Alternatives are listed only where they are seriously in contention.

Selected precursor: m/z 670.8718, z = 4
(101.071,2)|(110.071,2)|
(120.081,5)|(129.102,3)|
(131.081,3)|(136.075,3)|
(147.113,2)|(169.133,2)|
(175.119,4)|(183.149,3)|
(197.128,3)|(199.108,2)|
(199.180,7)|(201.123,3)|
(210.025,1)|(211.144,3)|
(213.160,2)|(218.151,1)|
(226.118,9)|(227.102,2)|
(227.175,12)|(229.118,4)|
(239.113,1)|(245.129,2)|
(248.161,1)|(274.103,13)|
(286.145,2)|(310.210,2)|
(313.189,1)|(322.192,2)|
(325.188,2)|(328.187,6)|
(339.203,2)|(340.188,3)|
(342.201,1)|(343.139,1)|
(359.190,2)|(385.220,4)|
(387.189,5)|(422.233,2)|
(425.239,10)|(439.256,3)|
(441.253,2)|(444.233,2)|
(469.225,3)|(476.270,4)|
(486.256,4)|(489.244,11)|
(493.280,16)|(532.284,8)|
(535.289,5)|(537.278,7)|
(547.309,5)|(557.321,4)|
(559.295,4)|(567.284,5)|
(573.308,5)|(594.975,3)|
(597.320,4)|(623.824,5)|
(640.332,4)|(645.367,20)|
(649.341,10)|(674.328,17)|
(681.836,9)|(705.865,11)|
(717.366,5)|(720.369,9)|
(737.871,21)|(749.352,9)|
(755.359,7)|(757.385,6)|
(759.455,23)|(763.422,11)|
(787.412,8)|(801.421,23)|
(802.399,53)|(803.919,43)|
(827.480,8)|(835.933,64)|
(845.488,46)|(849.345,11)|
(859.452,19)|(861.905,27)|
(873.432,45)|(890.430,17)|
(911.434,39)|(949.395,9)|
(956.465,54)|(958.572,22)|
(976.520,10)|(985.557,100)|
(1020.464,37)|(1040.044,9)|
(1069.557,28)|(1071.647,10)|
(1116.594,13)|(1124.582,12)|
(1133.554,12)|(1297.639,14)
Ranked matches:
  SADLVVQGTKPNEQAALLSILFHTK, 90%
Chemical formula: C120H198N32O37
Backbone bonds with an ion: 11 of 24
Precursor neutral mass: 2679.458 Da
Fragment matches:
mz,ion
101.071,imm(Q)
110.071,imm(H)
120.081,imm(F)
129.102,y1-H2O
131.081,a2
147.113,y1
248.161,y2
274.103,b3
359.190,a4
385.220,y3
387.189,b4
486.256,b5
532.284,y4
645.367,y5
827.480,y7-H2O
845.488,y7
958.572,y8
1071.647,y9
Probably mixed in: LPQPVLDIIM[Oxidation]AGAHNTFR (3+, m/z 670.36): y1 175.119, b2 211.144, b3 339.203, y4 537.278, y7 802.399, y8 873.432, y9 1020.464, y10 1133.554

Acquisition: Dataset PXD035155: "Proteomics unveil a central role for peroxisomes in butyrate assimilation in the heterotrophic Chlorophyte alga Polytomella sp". Sample: Polytomella sp. SAG 198.80. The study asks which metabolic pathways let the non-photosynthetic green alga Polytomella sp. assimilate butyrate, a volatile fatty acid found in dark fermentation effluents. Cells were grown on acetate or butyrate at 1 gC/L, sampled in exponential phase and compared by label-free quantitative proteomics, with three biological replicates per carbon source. Protease: trypsin. Data acquired on Q Exactive HF.